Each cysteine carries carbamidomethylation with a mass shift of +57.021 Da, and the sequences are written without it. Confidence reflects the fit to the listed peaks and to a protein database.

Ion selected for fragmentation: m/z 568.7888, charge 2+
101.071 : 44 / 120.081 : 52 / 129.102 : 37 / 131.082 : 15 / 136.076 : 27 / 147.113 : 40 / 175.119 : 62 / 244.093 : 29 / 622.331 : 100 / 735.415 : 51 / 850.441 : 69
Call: ASQDIGNYLR [strong]
Chemical formula: C48H77N15O17; Monoisotopic mass: 1135.5622 Da; Error: +0.8 ppm; Explained intensity: 76%; Cleavages seen: 4 of 9; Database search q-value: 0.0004; Measured neutral mass: 1135.563 Da; Stretches of unproven order: A1-Q3, G6-L9
Labelled peaks:
- y1, 175.119
- y5, 622.331
- y6, 735.415
- y7, 850.441
- a2, 131.082
- QD internal, 244.093
- imm. Q, 101.071
- imm. Y, 136.076

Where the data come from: This sample is of Rattus norvegicus origin. The sample: method: nanoLC-MS/MS, data-dependent acquisition, label-free. The digestion used trypsin.